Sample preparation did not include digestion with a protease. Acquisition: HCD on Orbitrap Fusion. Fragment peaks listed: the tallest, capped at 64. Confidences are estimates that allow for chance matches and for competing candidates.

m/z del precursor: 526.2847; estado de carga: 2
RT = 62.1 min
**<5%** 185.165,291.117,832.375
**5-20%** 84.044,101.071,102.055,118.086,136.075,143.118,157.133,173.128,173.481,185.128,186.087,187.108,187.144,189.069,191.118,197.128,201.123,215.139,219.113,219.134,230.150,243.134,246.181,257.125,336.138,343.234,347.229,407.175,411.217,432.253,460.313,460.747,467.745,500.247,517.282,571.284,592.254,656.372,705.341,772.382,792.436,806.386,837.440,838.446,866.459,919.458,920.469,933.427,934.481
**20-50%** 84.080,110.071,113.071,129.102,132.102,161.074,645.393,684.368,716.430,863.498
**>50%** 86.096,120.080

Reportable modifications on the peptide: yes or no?
Negative.

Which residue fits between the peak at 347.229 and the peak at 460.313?
Measured gap 113.084 versus residue mass 113.084: a match to leucine or isoleucine (L/I).

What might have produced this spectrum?
GMFAGQLTKV 0.99

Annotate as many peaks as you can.
y1 (118.086); y2 (246.181); y3 (347.229); y4 (460.313); y6 (645.393); y7 (716.430); y8 (863.498); y8^2 (432.253); b2 (189.069); b3 (336.138); b4 (407.175); b6 (592.254); b7 (705.341); b8 (806.386); b9 (934.481); b9^2 (467.745); a2 (161.074); precursor-H2O^2 (517.282); internal GQ (186.087); internal LT-CO (187.144); internal FA-CO (191.118); internal LT-H2O (197.128); internal LT (215.139); internal FA (219.113); internal TK (230.150); internal AGQ (257.125); internal LTK (343.234); imm(Q-NH3) (84.044); imm(K-NH3) (84.080); imm(L/I) (86.096); imm(Q) (101.071); imm(F) (120.080)

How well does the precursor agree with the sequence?
Theoretical m/z = 526.2839, thus error = +1.6 ppm.

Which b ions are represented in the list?
b2, b3, b4, b6, b7, b8 and b9.

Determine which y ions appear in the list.
y1, y2, y3, y4, y6, y7 and y8.

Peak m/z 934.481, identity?
At m/z 934.481 the ion is b9, which denotes the first 9 residues (GMFAGQLTK), charge 1+.